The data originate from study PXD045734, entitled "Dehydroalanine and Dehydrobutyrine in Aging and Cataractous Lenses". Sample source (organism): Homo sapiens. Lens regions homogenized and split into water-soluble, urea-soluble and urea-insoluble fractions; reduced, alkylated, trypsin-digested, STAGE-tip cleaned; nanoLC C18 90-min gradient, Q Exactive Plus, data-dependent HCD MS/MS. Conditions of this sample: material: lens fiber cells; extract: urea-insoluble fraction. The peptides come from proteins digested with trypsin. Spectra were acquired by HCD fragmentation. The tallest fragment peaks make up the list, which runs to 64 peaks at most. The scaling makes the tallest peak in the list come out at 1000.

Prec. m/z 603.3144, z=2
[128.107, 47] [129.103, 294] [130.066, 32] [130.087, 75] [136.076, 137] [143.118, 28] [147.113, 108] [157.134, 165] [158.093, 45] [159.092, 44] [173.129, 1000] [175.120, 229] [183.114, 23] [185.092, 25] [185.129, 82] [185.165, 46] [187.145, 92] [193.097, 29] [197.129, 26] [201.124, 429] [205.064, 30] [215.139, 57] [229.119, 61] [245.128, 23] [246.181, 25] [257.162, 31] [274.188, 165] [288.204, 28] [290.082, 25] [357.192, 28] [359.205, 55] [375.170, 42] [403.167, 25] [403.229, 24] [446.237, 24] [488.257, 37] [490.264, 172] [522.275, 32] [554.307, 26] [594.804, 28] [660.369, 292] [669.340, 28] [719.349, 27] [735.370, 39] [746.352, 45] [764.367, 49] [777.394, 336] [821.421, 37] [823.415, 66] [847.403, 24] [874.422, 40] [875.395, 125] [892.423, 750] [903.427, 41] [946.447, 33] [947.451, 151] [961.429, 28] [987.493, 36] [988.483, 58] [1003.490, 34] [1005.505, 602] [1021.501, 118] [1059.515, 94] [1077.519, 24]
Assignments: none
Best candidate: no confident match